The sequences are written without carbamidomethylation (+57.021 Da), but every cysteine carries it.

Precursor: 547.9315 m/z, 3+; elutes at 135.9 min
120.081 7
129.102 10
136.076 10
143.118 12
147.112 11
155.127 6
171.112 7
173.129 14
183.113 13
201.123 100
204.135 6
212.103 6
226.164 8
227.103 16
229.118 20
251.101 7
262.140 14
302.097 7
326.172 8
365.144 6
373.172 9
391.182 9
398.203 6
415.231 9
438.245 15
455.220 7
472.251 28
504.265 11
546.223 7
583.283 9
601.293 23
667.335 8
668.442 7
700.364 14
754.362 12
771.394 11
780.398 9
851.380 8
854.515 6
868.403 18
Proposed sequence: LDADMPEVAVEGPNGK
How sure: firm
Mods: none; Elemental formula: C69H112N18O26S; Theoretical neutral mass: 1640.7716 Da; Precursor error: +0.7 ppm; Share of listed intensity explained: 62%; Cleavages seen: 9 of 15; Order not shown by the fragments: L1-D2, A3-M5, P6-V8, P13-N14
Explained peaks:
  147.112 y1
  204.135 y2
  415.231 y4
  472.251 y5
  601.293 y6
  700.364 y7
  771.394 y8
  229.118 b2
  546.223 b5
  129.102 y1-H2O
  398.203 y4-NH3
  455.220 y5-NH3
  583.283 y6-H2O
  201.123 a2
  143.118 int VA-CO
  171.112 int VA
  212.103 int PN
  227.103 int PE
  302.097 int DAD
  326.172 int PEV

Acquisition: Organism(s): Homo sapiens. Proteolytic enzyme: trypsin. Fragmentation mode: HCD.